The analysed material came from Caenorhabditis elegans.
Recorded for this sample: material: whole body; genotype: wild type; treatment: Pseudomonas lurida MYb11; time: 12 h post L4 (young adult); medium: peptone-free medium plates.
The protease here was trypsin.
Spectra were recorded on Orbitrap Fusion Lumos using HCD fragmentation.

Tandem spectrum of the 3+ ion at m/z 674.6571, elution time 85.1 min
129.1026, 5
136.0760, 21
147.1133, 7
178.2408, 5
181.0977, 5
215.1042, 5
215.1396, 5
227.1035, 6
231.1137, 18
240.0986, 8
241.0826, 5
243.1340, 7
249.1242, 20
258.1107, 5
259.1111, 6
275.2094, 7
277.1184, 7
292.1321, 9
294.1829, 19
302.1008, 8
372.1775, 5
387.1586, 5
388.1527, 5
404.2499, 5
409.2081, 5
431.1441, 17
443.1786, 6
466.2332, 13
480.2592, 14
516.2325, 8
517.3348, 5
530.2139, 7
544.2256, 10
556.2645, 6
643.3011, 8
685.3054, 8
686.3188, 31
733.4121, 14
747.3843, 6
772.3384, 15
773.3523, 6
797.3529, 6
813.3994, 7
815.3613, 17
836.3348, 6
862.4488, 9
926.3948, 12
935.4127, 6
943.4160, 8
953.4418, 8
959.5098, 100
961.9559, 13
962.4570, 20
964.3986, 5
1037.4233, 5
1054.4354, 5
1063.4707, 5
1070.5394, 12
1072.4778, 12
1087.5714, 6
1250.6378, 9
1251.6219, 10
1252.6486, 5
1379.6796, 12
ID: VN(+0.98)GEEIEYQPESEIEKK
Conf.: 0.99
Modifications: deamidation on N2
Formula: C87H136N20O35
Mass error: +0.9 ppm
Matched intensity: 58%
Source protein: Vitellogenin-6 (vit-6, P18948)
Order not fixed by the main ion series: G3-E5, S12-E13
Fragment assignments: 129.1026 [y1-H2O], 136.0760 [Y immonium], 147.1133 [y1], 215.1042 [b2], 215.1396 [internal EI-CO], 227.1035 [internal PE], 243.1340 [internal EI], 275.2094 [y2], 292.1321 [internal YQ], 302.1008 [internal N(+0.98)GE], 372.1775 [internal EEI], 404.2499 [y3], 431.1441 [internal N(+0.98)GEE], 443.1786 [internal PESE], 480.2592 [y8^2], 517.3348 [y4], 530.2139 [b5], 556.2645 [internal PESEI], 643.3011 [b6], 685.3054 [internal PESEIE], 733.4121 [y6], 772.3384 [b7], 862.4488 [y7], 935.4127 [b8], 953.4418 [y16-NH3^2], 959.5098 [y8], 961.9559 [y16^2], 962.4570 [y16^2 iso1], 1063.4707 [b9], 1070.5394 [y9-NH3], 1087.5714 [y9], 1250.6378 [y10], 1379.6796 [y11]